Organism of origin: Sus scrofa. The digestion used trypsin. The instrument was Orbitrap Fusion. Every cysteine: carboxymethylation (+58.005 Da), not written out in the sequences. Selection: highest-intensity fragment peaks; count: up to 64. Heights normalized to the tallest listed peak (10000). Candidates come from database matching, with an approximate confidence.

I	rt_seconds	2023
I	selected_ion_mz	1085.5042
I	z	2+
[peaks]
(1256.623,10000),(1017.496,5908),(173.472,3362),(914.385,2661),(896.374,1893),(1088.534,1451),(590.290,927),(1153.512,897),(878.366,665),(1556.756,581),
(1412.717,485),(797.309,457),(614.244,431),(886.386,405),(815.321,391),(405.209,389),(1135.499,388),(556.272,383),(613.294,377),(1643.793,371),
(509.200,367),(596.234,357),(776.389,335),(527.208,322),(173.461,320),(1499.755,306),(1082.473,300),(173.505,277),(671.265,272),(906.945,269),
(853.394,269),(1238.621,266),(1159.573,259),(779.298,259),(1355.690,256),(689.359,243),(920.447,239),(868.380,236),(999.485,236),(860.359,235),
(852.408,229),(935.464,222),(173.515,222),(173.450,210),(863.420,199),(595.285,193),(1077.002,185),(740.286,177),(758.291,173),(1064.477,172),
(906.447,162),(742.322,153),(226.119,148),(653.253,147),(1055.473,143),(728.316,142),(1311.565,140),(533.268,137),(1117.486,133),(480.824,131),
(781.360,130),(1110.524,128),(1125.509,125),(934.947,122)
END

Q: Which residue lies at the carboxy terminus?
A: Lysine (K)

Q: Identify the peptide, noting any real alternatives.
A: DGEGPASGSGVPAAPGSSVGQGGGSK
Match probability: 0.99
Could also be: none

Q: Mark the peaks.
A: 226.119 internal GPA, 405.209 y5, 509.200 b6-H2O, 527.208 b6, 533.268 y6, 590.290 y7, 596.234 b7-H2O, 614.244 b7, 653.253 b8-H2O, 671.265 b8, 689.359 y8, 740.286 b9-H2O, 758.291 b9, 776.389 y9, 797.309 b10-H2O, 815.321 b10, 863.420 y10, 886.386 a11, 896.374 b11-H2O, 906.447 y22 2+, 906.945 y22 2+ isotope, 914.385 b11, 920.447 y11, 934.947 y23 2+, 999.485 y24 2+, 1017.496 y12, 1064.477 b13-H2O, 1077.002 precursor-NH3 2+, 1082.473 b13, 1088.534 y13, 1135.499 b14-H2O, 1153.512 b14, 1159.573 y14, 1238.621 y15-H2O, 1256.623 y15, 1355.690 y16, 1412.717 y17, 1499.755 y18, 1556.756 y19, 1643.793 y20

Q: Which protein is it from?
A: Polymeric immunoglobulin receptor (Q9N2H7), residues 607 to 632; the same sequence is also encoded elsewhere (other genes: 2).

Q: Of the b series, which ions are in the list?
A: b6, b7, b8, b9, b10, b11, b13 and b14.